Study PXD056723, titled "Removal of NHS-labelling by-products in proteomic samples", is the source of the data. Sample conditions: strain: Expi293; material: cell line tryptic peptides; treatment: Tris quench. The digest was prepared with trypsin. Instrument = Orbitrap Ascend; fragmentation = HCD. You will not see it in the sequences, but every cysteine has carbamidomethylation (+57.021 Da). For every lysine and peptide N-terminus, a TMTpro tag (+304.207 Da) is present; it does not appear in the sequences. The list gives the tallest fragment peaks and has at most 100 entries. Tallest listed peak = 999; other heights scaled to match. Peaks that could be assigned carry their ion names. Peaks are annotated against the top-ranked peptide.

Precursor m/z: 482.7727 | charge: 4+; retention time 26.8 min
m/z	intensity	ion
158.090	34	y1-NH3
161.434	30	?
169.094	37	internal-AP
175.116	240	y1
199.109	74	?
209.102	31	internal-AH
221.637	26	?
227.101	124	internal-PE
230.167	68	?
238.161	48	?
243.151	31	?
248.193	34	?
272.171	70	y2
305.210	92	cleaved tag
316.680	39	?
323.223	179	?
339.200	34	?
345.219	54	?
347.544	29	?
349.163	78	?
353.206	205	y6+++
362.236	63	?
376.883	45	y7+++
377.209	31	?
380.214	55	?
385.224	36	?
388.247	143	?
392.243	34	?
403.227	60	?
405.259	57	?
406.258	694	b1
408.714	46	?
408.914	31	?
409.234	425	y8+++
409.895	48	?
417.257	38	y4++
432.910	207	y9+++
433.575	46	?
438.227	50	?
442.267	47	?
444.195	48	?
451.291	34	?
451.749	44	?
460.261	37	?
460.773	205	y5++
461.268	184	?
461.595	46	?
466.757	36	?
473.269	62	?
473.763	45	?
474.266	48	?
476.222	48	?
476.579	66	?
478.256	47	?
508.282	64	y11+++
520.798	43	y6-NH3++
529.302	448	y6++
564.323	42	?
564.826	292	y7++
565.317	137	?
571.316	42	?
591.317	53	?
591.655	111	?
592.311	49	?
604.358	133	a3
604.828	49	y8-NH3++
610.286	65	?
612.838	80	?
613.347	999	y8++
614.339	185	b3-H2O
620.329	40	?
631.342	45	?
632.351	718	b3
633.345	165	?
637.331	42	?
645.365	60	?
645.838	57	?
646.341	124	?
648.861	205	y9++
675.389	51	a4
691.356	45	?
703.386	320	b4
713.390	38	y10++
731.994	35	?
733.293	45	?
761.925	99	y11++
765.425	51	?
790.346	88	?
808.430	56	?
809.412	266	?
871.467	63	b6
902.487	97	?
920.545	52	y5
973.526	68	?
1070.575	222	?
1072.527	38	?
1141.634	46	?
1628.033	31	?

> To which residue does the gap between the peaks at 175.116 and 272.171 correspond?
That is a gap of 97.055, so it matches proline (P) (residue mass 97.053).

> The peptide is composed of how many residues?
The peptide is 12 residues long.

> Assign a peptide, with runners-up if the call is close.
1) TPEAPAHSEKPR, probability 99%

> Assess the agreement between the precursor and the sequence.
Compared with the calculated m/z (482.7766), the error amounts to -8.1 ppm.

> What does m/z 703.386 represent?
Peak m/z 703.386 -> b4: the first 4 residues (TPEA), charge 1+.

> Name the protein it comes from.
SPATS2-like protein (SPATS2L, Q9NUQ6, Homo sapiens), residues 498 to 509.